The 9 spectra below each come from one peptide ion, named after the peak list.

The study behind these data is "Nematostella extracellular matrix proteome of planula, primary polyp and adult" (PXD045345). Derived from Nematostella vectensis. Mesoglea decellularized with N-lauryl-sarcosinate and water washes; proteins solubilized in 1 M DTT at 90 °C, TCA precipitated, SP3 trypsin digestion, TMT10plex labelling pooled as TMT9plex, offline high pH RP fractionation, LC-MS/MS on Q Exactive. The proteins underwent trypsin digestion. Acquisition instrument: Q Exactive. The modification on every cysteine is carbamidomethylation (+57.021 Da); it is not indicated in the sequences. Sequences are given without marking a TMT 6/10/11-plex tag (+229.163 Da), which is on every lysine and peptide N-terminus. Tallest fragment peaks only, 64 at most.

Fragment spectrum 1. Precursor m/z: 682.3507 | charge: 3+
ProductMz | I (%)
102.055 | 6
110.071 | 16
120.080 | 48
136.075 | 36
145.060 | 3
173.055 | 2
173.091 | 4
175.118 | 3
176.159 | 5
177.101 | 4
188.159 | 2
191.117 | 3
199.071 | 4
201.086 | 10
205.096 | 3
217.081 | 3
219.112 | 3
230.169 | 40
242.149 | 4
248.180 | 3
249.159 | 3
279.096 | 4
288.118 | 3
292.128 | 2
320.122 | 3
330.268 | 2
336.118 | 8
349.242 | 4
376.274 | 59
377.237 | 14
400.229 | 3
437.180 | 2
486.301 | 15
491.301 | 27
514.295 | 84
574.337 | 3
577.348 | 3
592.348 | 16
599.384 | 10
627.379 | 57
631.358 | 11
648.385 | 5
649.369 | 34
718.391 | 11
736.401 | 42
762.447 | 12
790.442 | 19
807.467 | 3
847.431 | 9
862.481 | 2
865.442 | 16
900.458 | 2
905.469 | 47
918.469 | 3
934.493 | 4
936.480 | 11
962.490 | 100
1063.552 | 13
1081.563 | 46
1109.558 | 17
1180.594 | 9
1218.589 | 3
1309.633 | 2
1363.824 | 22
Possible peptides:
  FHLYDGFAESGTDK (99%)
Modified residues: only the fixed ones
Share of listed intensity explained: 91%
Observed mass: 2044.030 Da
Fragment ions:
m/z 376.274: y1
m/z 491.301: y2
m/z 592.348: y3
m/z 649.369: y4
m/z 736.401: y5
m/z 865.442: y6
m/z 936.480: y7
m/z 377.237: b1
m/z 514.295: b2
m/z 627.379: b3
m/z 790.442: b4
m/z 905.469: b5
m/z 962.490: b6
m/z 1109.558: b7
m/z 1180.594: b8
m/z 1309.633: b9
m/z 574.337: y3-H2O
m/z 631.358: y4-H2O
m/z 718.391: y5-H2O
m/z 847.431: y6-H2O
m/z 918.469: y7-H2O
m/z 349.242: a1
m/z 486.301: a2
m/z 599.384: a3
m/z 762.447: a4
m/z 934.493: a6
m/z 1081.563: a7
m/z 145.060: int(SG)
m/z 173.055: int(DG)
m/z 173.091: int(AE-CO)
m/z 177.101: int(GF-CO)
m/z 191.117: int(FA-CO)
m/z 199.071: int(ES-H2O)
m/z 201.086: int(AE)
m/z 205.096: int(GF)
m/z 217.081: int(ES)
m/z 219.112: int(FA)
m/z 279.096: int(YD)
m/z 288.118: int(AES)
m/z 320.122: int(DGF)
m/z 336.118: int(YDG)
m/z 102.055: E immonium
m/z 110.071: H immonium
m/z 120.080: F immonium
m/z 136.075: Y immonium
m/z 230.169: whole tag

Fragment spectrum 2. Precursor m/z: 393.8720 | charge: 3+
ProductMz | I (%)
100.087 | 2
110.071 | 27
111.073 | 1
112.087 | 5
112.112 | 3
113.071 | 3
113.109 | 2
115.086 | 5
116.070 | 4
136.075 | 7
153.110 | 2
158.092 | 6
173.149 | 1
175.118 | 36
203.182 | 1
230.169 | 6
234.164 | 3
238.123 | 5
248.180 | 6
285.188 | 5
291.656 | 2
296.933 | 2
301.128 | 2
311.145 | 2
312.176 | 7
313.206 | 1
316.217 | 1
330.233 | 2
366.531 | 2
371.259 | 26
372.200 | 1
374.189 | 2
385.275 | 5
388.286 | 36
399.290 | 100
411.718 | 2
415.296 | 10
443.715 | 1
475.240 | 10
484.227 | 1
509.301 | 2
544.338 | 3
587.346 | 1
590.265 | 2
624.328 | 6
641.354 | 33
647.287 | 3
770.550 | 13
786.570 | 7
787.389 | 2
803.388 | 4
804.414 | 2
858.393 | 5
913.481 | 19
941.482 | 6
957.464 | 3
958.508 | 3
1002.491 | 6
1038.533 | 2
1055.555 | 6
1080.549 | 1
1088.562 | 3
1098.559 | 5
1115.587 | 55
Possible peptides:
  M[Oxidation]RGDYHR (90%)
Modified residues: oxidation on M1
Share of listed intensity explained: 30%
Observed mass: 1178.594 Da
Fragment ions:
m/z 175.118: y1
m/z 312.176: y2
m/z 475.240: y3
m/z 238.123: y3 2+
m/z 590.265: y4
m/z 647.287: y5
m/z 803.388: y6
m/z 158.092: y1-NH3
m/z 641.354: b4-CH4SO
m/z 804.414: b5-CH4SO
m/z 941.482: b6-CH4SO
m/z 110.071: H immonium
m/z 112.087: R-NH3 immonium
m/z 136.075: Y immonium
m/z 230.169: whole tag
m/z 111.073: H immonium isotope

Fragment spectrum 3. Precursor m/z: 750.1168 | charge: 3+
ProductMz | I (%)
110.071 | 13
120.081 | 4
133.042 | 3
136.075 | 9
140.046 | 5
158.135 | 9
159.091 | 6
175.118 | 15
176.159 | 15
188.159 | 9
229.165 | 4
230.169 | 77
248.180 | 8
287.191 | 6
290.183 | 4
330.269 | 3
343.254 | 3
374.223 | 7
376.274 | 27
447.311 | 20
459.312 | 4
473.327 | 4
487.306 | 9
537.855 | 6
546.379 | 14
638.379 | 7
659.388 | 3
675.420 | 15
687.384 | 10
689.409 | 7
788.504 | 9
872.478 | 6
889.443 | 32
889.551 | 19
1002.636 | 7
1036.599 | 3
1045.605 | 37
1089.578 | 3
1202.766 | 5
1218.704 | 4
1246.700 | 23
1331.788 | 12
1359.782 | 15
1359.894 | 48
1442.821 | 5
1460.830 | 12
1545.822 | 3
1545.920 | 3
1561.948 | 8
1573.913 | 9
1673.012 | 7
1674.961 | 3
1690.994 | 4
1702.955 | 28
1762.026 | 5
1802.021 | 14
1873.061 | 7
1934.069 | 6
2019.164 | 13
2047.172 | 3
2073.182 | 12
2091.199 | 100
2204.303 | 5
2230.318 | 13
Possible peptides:
  GSLAESDKITLEVAK (99%)
Modified residues: only the fixed ones
Share of listed intensity explained: 57%
Observed mass: 2247.329 Da
Fragment ions:
m/z 376.274: y1
m/z 447.311: y2
m/z 546.379: y3
m/z 675.420: y4
m/z 788.504: y5
m/z 889.551: y6
m/z 1002.636: y7
m/z 1359.894: y8
m/z 1561.948: y10
m/z 1690.994: y11
m/z 1762.026: y12
m/z 287.191: b1
m/z 374.223: b2
m/z 487.306: b3
m/z 687.384: b5
m/z 889.443: b7
m/z 1246.700: b8
m/z 1359.782: b9
m/z 1460.830: b10
m/z 1573.913: b11
m/z 1702.955: b12
m/z 1802.021: b13
m/z 1873.061: b14
m/z 1442.821: b10-H2O
m/z 459.312: a3
m/z 659.388: a5
m/z 1218.704: a8
m/z 1331.788: a9
m/z 1545.920: a11
m/z 1674.961: a12
m/z 230.169: whole tag

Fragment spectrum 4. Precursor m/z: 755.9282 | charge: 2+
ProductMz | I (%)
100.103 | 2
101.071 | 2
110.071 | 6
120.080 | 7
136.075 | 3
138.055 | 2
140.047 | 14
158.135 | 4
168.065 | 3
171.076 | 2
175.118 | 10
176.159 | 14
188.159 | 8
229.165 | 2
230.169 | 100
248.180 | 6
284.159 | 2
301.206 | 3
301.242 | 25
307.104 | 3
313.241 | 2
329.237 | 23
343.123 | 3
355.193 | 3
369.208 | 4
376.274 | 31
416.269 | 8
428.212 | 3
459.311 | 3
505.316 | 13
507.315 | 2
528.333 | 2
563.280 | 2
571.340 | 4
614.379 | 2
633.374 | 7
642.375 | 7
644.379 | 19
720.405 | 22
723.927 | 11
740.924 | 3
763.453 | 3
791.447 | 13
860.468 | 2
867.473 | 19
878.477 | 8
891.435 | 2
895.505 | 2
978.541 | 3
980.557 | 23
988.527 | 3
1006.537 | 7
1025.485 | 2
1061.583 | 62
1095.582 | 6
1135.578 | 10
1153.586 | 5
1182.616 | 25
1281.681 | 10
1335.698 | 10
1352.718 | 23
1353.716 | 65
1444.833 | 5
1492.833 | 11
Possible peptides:
  VSDIFSQEK (99%)
Modified residues: only the fixed ones
Share of listed intensity explained: 53%
Observed mass: 1509.842 Da
Fragment ions:
m/z 376.274: y1
m/z 505.316: y2
m/z 633.374: y3
m/z 720.405: y4
m/z 867.473: y5
m/z 980.557: y6
m/z 1095.582: y7
m/z 1182.616: y8
m/z 329.237: b1
m/z 416.269: b2
m/z 644.379: b4
m/z 791.447: b5
m/z 878.477: b6
m/z 1006.537: b7
m/z 1135.578: b8
m/z 860.468: b6-H2O
m/z 988.527: b7-H2O
m/z 301.242: a1
m/z 763.453: a5
m/z 978.541: a7
m/z 101.071: Q immonium
m/z 120.080: F immonium
m/z 230.169: whole tag

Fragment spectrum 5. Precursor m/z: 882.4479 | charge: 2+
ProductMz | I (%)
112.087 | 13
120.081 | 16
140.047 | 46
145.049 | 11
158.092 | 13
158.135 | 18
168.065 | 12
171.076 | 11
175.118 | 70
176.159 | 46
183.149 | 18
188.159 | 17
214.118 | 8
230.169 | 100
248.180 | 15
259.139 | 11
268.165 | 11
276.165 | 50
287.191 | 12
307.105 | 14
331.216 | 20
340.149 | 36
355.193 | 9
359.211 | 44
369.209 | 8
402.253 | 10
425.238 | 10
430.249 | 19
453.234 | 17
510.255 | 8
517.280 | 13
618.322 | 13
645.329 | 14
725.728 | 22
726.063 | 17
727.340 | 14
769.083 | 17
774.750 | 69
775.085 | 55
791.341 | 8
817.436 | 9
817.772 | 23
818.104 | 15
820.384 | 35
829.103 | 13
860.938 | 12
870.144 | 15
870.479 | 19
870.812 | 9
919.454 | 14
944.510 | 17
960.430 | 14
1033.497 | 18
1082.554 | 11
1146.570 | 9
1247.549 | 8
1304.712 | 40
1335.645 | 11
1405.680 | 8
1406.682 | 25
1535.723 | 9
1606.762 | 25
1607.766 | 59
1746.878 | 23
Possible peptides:
  EASTSDVNINVETR (99%)
Modified residues: only the fixed ones
Share of listed intensity explained: 35%
Observed mass: 1762.881 Da
Fragment ions:
m/z 175.118: y1
m/z 276.165: y2
m/z 944.510: y8
m/z 1405.680: y13
m/z 359.211: b1
m/z 430.249: b2
m/z 517.280: b3
m/z 618.322: b4
m/z 820.384: b6
m/z 919.454: b7
m/z 1033.497: b8
m/z 1146.570: b9
m/z 158.092: y1-NH3
m/z 259.139: y2-NH3
m/z 331.216: a1
m/z 402.253: a2
m/z 112.087: R-NH3 immonium
m/z 230.169: whole tag

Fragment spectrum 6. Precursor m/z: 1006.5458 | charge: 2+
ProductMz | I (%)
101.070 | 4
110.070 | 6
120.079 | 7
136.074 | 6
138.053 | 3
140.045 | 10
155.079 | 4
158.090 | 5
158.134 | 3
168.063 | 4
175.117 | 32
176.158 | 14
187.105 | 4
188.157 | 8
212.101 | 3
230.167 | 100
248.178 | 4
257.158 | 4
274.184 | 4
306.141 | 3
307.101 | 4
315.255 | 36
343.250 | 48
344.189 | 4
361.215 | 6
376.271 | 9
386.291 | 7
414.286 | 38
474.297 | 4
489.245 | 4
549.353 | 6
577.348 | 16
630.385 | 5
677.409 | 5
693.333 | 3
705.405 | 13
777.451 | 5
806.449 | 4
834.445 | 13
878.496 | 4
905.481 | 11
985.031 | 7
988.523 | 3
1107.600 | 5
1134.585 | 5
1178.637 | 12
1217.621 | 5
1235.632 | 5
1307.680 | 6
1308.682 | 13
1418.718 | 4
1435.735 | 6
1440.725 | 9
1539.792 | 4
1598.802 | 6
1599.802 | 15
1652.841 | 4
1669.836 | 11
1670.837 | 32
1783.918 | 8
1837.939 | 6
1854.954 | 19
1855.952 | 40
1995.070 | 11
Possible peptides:
  IAYQEATQTFGVISVR (99%)
Modified residues: only the fixed ones
Share of listed intensity explained: 65%
Observed mass: 2011.077 Da
Fragment ions:
m/z 175.117: y1
m/z 274.184: y2
m/z 361.215: y3
m/z 474.297: y4
m/z 630.385: y6
m/z 777.451: y7
m/z 878.496: y8
m/z 1107.600: y10
m/z 1178.637: y11
m/z 1307.680: y12
m/z 1435.735: y13
m/z 1598.802: y14
m/z 1669.836: y15
m/z 343.250: b1
m/z 414.286: b2
m/z 577.348: b3
m/z 705.405: b4
m/z 834.445: b5
m/z 905.481: b6
m/z 1134.585: b8
m/z 1235.632: b9
m/z 158.090: y1-NH3
m/z 257.158: y2-NH3
m/z 344.189: y3-NH3
m/z 1418.718: y13-NH3
m/z 988.523: b7-H2O
m/z 1217.621: b9-H2O
m/z 315.255: a1
m/z 386.291: a2
m/z 549.353: a3
m/z 677.409: a4
m/z 806.449: a5
m/z 187.105: int(SV)
m/z 306.141: int(TFG)
m/z 101.070: Q immonium
m/z 120.079: F immonium
m/z 136.074: Y immonium
m/z 230.167: whole tag

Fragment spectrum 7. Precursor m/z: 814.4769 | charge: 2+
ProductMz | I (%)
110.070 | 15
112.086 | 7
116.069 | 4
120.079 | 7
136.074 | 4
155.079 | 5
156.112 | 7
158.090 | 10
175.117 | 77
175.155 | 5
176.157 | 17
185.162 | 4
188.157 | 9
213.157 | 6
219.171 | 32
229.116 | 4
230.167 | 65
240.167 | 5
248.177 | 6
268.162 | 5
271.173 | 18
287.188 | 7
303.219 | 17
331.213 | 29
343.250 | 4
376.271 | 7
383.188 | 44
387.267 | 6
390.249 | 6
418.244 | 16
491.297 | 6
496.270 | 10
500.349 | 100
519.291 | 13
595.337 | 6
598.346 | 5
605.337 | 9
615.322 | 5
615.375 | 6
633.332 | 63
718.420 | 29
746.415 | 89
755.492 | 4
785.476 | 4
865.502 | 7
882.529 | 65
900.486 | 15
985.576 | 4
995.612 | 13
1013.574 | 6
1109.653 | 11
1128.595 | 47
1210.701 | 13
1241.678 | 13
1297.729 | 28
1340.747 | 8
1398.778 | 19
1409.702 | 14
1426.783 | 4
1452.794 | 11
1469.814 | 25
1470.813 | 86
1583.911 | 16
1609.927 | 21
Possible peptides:
  TSTNLPGIDLVLR (99%)
Modified residues: only the fixed ones
Share of listed intensity explained: 73%
Observed mass: 1626.939 Da
Fragment ions:
m/z 175.117: y1
m/z 387.267: y3
m/z 500.349: y4
m/z 615.375: y5
m/z 785.476: y7
m/z 882.529: y8
m/z 995.612: y9
m/z 1109.653: y10
m/z 1210.701: y11
m/z 1297.729: y12
m/z 331.213: b1
m/z 418.244: b2
m/z 519.291: b3
m/z 633.332: b4
m/z 746.415: b5
m/z 900.486: b7
m/z 1013.574: b8
m/z 1128.595: b9
m/z 1241.678: b10
m/z 1340.747: b11
m/z 158.090: y1-NH3
m/z 271.173: y2-NH3
m/z 598.346: y5-NH3
m/z 865.502: y8-NH3
m/z 615.322: b4-H2O
m/z 303.219: a1
m/z 390.249: a2
m/z 491.297: a3
m/z 605.337: a4
m/z 718.420: a5
m/z 985.576: a8
m/z 155.079: int(PG)
m/z 185.162: int(LV-CO)
m/z 213.157: int(LV)
m/z 229.116: int(ID)
m/z 268.162: int(LPG)
m/z 383.188: int(PGID)
m/z 496.270: int(PGIDL)
m/z 595.337: int(PGIDLV)
m/z 112.086: R-NH3 immonium
m/z 230.167: whole tag

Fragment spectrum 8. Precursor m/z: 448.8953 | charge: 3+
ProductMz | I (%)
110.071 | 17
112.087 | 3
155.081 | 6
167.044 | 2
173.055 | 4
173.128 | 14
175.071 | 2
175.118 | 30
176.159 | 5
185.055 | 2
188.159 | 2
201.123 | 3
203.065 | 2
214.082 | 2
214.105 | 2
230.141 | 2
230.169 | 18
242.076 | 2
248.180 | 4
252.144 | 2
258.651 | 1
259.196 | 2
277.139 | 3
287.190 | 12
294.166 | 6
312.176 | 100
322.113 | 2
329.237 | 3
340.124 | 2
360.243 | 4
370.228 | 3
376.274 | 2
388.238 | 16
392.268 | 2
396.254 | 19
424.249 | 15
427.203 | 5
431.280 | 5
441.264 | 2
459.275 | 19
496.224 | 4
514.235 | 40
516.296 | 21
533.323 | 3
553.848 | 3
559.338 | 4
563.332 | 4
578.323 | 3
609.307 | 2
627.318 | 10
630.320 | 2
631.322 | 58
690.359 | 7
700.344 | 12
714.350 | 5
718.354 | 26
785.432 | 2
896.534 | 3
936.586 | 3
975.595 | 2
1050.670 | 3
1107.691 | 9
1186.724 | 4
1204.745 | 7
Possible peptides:
  GTAGDSLSDHR (99%)
Modified residues: only the fixed ones
Share of listed intensity explained: 79%
Observed mass: 1343.664 Da
Fragment ions:
m/z 175.118: y1
m/z 312.176: y2
m/z 427.203: y3
m/z 214.105: y3 2+
m/z 514.235: y4
m/z 627.318: y5
m/z 714.350: y6
m/z 287.190: b1
m/z 388.238: b2
m/z 459.275: b3
m/z 516.296: b4
m/z 631.322: b5
m/z 718.354: b6
m/z 294.166: y2-H2O
m/z 496.224: y4-H2O
m/z 609.307: y5-H2O
m/z 370.228: b2-H2O
m/z 441.264: b3-H2O
m/z 700.344: b6-H2O
m/z 259.196: a1
m/z 360.243: a2
m/z 431.280: a3
m/z 690.359: a6
m/z 173.055: int(GD)
m/z 173.128: int(SL-CO)
m/z 175.071: int(DS-CO)
m/z 185.055: int(DS-H2O)
m/z 201.123: int(SL)
m/z 203.065: int(DS)
m/z 322.113: int(SDH-H2O)
m/z 340.124: int(SDH)
m/z 110.071: H immonium
m/z 112.087: R-NH3 immonium
m/z 230.169: whole tag

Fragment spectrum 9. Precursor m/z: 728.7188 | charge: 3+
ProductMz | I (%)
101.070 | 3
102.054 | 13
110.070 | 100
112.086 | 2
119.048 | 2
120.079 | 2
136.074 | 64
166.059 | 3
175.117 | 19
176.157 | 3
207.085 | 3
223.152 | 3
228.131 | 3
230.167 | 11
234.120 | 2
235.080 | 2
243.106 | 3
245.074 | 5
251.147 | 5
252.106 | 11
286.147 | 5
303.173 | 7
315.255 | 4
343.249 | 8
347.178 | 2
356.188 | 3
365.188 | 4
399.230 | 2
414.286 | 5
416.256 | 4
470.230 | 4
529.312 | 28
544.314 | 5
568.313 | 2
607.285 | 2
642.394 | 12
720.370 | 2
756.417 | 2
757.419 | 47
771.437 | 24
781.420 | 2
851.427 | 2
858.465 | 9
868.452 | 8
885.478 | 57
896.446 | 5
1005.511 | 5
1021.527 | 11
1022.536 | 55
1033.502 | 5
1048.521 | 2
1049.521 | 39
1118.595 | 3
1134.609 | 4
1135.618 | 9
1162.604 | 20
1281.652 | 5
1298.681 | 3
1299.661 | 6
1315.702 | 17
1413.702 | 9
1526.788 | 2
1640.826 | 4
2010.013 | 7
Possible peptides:
  LADLDEYLHNLNQIQR (99%)
Modified residues: only the fixed ones
Share of listed intensity explained: 91%
Observed mass: 2183.135 Da
Fragment ions:
m/z 175.117: y1
m/z 303.173: y2
m/z 416.256: y3
m/z 544.314: y4
m/z 771.437: y6
m/z 885.478: y7
m/z 1022.536: y8
m/z 1135.618: y9
m/z 568.313: y9 2+
m/z 1298.681: y10
m/z 343.249: b1
m/z 414.286: b2
m/z 529.312: b3
m/z 642.394: b4
m/z 757.419: b5
m/z 1049.521: b7
m/z 1162.604: b8
m/z 1299.661: b9
m/z 1413.702: b10
m/z 1526.788: b11
m/z 1640.826: b12
m/z 2010.013: b15
m/z 1005.511: b15 2+
m/z 286.147: y2-NH3
m/z 399.230: y3-NH3
m/z 1118.595: y9-NH3
m/z 868.452: b6-H2O
m/z 1281.652: b9-H2O
m/z 315.255: a1
m/z 1021.527: a7
m/z 1134.609: a8
m/z 223.152: int(LH-CO)
m/z 228.131: int(NL)
m/z 243.106: int(NQ)
m/z 245.074: int(DE)
m/z 251.147: int(LH)
m/z 252.106: int(HN)
m/z 356.188: int(LNQ)
m/z 365.188: int(LHN)
m/z 470.230: int(NLNQ)
m/z 101.070: Q immonium
m/z 102.054: E immonium
m/z 110.070: H immonium
m/z 112.086: R-NH3 immonium
m/z 136.074: Y immonium
m/z 230.167: whole tag